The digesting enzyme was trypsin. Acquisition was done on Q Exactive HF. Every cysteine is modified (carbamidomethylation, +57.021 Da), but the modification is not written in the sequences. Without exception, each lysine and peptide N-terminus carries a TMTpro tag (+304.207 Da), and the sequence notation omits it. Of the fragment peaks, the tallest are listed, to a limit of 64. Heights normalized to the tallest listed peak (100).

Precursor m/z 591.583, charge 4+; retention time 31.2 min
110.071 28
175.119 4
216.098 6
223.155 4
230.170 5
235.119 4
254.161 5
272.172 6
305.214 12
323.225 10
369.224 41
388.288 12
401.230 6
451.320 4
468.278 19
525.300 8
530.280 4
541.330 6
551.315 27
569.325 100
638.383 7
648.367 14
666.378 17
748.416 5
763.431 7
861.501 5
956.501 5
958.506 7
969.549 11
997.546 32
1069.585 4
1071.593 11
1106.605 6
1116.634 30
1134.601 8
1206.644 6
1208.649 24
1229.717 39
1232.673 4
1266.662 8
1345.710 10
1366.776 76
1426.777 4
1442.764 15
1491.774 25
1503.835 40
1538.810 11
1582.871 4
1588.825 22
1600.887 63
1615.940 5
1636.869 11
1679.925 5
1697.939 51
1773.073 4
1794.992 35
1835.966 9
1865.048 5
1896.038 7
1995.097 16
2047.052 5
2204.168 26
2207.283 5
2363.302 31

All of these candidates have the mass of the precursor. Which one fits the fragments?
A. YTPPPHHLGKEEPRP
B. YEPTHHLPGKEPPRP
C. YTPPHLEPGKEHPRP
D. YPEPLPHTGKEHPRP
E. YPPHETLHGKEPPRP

Selected: A, YTPPPHHLGKEEPRP. Matched b and y fragment ions: 17 for A, 5 for B, 11 for C, 5 for D and 5 for E.

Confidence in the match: high
Marked peaks: 569.33: b2+, 1366.78: y9+, 1600.89: y11+, 1697.94: y12+, 369.22: y3+, 1503.84: y10+, 1229.72: y8+, 1794.99: y13+, 997.55: b6+, 2363.30: prec+, 1116.63: y7+, 110.07: imm. H, 551.32: b2-H2O+, 468.28: b1+, 666.38: b3+, 1995.10: b12+, 648.37: b3-H2O+, 305.21: tag ion, 969.55: a6+, 1134.60: b7+, 763.43: b4+, 1896.04: y14+, 638.38: a3+, 541.33: a2+, 1106.61: a7+, 272.17: y2+, 1679.93: y12-H2O+, 254.16: y2-H2O+, 748.42: GKEE internal, 1582.87: y11-H2O+, 235.12: PH internal